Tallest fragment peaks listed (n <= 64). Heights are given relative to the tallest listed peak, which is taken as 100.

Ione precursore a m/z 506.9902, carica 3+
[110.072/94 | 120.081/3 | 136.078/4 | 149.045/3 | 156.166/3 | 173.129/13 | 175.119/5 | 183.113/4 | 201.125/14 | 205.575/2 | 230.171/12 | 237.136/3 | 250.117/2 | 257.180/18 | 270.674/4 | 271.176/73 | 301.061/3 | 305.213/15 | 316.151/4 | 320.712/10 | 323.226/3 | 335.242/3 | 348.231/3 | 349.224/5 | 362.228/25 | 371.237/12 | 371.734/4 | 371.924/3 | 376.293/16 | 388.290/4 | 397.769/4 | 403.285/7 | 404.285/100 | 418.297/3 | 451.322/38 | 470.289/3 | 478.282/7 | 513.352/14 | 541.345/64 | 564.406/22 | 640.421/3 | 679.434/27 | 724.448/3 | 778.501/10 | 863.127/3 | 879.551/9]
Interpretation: [+304.2071]-VHVTVDLK[+304.2071] (prob. 0.99)
Error: +4.0 ppm
Explained intensity: 81%
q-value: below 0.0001
Organism: Mus musculus
Neutral mass: 1517.949 Da
Stretches of unproven order: none
Fragment matches: 404.285 is b1 | 110.072 is immonium H | 271.176 is b2(2+) | 541.345 is b2 | 451.322 is y1 | 679.434 is y3 | 362.228 is b4-H2O(2+) | 564.406 is y2 | 376.293 is a1 | 201.125 is internal VT | 513.352 is a2 | 173.129 is internal VT-CO | 371.237 is b4(2+) | 320.712 is b3(2+) | 778.501 is y4 | 879.551 is y5 | 478.282 is b6(2+) | 316.151 is internal TVD | 183.113 is internal VT-H2O | 237.136 is internal HV

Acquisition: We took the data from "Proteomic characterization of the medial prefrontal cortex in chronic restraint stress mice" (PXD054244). Sampled organism(s): Mus musculus. Sample conditions: material: medial prefrontal cortex. The proteins had been digested by trypsin. Data acquired on Orbitrap Fusion Lumos.